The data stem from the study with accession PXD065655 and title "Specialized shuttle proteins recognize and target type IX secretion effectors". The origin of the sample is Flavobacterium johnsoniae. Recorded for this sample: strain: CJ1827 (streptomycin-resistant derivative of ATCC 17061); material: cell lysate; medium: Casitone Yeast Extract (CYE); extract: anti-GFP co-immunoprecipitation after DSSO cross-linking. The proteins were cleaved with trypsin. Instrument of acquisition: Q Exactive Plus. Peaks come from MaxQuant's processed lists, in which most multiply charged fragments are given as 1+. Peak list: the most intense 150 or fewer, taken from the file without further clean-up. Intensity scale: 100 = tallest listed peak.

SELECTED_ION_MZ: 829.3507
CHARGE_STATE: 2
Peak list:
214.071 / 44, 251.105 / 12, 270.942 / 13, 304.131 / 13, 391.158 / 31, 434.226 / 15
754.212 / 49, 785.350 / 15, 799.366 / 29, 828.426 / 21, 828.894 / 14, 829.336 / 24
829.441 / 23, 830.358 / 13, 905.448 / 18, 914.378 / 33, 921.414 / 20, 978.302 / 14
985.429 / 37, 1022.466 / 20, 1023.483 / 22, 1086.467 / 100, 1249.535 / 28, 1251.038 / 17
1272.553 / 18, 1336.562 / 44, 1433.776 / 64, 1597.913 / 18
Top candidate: ASYSYTADYM[+15.9949]WQR
Confidence in the match: 95%
Next best: none in contention
Modified residues: oxidation on M10 | Monoisotopic mass: 1656.6879 Da | Precursor mass error: -0.6 ppm | Observed mass: 1656.687 Da
Peak annotations: y5 = 799.366, y6 = 914.378, y7 = 985.429, y8 = 1086.467, y9 = 1249.535, y10 = 1336.562, y8-CH4SO = 1022.466, b3-H2O = 304.131, b4-H2O = 391.158, SY internal = 251.105